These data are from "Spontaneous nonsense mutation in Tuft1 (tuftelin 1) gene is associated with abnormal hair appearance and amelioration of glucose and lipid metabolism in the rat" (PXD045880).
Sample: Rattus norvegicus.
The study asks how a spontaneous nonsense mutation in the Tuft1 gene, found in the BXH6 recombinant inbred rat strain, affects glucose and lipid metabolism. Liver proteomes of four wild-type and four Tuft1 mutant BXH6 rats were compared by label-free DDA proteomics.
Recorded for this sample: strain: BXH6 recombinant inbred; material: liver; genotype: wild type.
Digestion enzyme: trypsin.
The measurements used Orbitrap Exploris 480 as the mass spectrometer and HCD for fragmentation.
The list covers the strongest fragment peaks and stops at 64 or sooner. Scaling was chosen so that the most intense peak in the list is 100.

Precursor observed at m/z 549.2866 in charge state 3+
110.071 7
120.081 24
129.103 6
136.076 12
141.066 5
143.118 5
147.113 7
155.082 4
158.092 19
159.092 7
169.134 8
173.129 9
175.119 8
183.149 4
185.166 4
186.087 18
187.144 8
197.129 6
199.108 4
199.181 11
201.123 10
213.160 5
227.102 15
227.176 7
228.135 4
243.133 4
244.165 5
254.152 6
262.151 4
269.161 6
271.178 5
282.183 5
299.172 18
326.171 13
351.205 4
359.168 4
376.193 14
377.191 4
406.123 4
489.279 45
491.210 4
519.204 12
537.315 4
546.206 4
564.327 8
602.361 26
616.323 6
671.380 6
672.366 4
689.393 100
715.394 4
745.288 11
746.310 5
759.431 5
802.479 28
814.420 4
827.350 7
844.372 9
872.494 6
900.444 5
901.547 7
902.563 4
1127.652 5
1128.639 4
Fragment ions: y1 = 175.119 | y2 = 262.151 | y3 = 376.193 | y4 = 489.279 | y5 = 602.361 | y6 = 689.393 | y7 = 802.479 | y8 = 901.547 | y10 = 1127.652 | y10 2+ = 564.327 | b2 = 186.087 | b3 = 299.172 | b5 = 519.204 | b8 = 844.372 | y3-NH3 = 359.168 | y6-H2O = 671.380 | y6-NH3 = 672.366 | b8-NH3 = 827.350 | a2 = 158.092 | a3 = 271.178 | a5 = 491.210 | internal IS-CO = 173.129 | internal VI-CO = 185.166 | internal PE-CO = 199.108 | internal LI-CO = 199.181 | internal IS = 201.123 | internal VI = 213.160 | internal PE = 227.102 | internal LI = 227.176 | internal IN = 228.135 | internal PEV = 326.171
Possible identities:
1. NALC[Methylthio]APEVISLINSR (secure)
Modifications: methylthio (MMTS) blocking on C4
Elemental formula: C69H120N20O22S2
Calculated mass: 1644.8327 Da
Share of listed intensity explained: 68%
Bond coverage: 11 of 14
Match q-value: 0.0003
Observed mass: 1644.838 Da